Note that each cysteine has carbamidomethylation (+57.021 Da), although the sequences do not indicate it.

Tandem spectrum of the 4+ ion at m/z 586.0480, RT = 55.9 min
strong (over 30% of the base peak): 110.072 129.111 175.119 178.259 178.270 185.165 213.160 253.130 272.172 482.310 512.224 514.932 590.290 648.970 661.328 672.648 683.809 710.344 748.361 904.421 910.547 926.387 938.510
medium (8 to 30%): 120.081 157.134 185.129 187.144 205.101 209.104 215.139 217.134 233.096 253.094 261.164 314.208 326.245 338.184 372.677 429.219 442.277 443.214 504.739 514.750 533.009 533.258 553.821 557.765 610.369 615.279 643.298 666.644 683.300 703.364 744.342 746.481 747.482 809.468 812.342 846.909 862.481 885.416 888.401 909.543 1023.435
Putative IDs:
1. VLIAHDVNIHDGTAHSANATER [high]
Formula: C98H157N33O34; Error: +2.5 ppm; Matched intensity: 43%; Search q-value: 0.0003; Taxon: Rhizobium etli; Order not fixed by the main ion series: V1-L2, V7-N8, G12-A14, N18-E21
Assigned peaks: 110.072 = Imm-H, 175.119 = y(1), 185.165 = a(2), 213.160 = b(2), 326.245 = b(3), 443.214 = y(8)++, 504.739 = y(19)++++, 533.009 = y(20)++++, 533.258 = y(20)++++ M+1, 557.765 = y(11)++, 590.290 = y(5), 615.279 = y(12)++, 648.970 = y(18)+++, 661.328 = y(6), 672.648 = y(19)+++, 683.809 = y(13)++, 710.344 = y(20)+++, 748.361 = y(7), 846.909 = y(16)++, 862.481 = b(8), 885.416 = y(8), 904.421 = y(17)++

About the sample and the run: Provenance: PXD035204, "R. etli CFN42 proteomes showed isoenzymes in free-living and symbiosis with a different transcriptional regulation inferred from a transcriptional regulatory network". Organism: Rhizobium etli CFN 42. Conditions of this sample: strain: CFN42; material: free-living cells; setting: free-living culture; time: 6 h growth; medium: minimal medium with ammonium chloride and succinate. The peptides come from proteins digested with trypsin. Data were collected with HCD fragmentation on LTQ.